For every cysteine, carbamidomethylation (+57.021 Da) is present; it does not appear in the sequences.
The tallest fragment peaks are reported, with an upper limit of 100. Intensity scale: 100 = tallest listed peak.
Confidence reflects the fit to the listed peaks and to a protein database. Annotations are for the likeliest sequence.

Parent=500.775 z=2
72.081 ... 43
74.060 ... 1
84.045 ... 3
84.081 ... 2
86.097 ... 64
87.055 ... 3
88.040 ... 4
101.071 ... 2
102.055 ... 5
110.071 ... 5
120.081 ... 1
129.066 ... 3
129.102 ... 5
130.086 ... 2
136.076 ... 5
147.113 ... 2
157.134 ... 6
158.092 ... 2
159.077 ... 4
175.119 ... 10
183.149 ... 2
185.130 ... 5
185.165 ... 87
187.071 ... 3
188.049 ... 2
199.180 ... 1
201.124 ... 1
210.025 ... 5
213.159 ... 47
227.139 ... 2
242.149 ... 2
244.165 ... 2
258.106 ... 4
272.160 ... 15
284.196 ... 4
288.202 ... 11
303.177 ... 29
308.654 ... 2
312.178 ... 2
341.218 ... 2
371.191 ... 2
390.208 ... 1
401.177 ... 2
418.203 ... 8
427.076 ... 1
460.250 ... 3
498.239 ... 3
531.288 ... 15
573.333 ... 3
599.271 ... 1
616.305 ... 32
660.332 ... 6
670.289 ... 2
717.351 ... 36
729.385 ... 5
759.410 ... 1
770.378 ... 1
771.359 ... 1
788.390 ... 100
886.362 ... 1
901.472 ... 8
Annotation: 175.119: y1 +R, 303.177: y3 +GA, 418.203: y4 +D, 531.288: y5 +L, 660.332: y6 +E, 717.351: y7 +G, 788.390: y8 +A, 901.472: y9 +L, 213.159: b2 +VL, 284.196: b3 +A, 341.218: b4 +G, 158.092: y1-NH3, 401.177: y4-NH3, 770.378: y8-H2O, 771.359: y8-NH3, 185.165: a2, 101.071: internal AG-CO, 129.066: internal AG, 157.134: internal LA-CO, 185.130: internal LA, 187.071: internal GE, 242.149: internal LAG, 258.106: internal AGE, 371.191: internal LAGE, 72.081: imm(V), 84.045: imm(E-H2O), 86.097: imm(L/I), 88.040: imm(D), 102.055: imm(E)
Ranking:
1) VLAGELDGAR, near certain, 99%
Molecular formula: C42H73N13O15 | Calculated mass: 999.5349 Da | Backbone bonds with an ion: 8 of 9 | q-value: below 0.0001 | Protein match: Signal recognition particle subunit SRP68 (SMACR_03780, A0A8S8ZIS4) | Position in protein: 358-367 | Species: Sordaria macrospora | Order taken from the database: G8-A9
Likely co-fragmented peptide: TGLLPENTR/2 at m/z 500.77, with 159.077: b2, 272.160: b3, 390.208: y3, 616.305: y5, 729.385: y6

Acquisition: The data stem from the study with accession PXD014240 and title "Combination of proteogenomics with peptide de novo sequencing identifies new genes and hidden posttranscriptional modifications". The specimen is from Sordaria macrospora. Proteolytic enzyme: trypsin.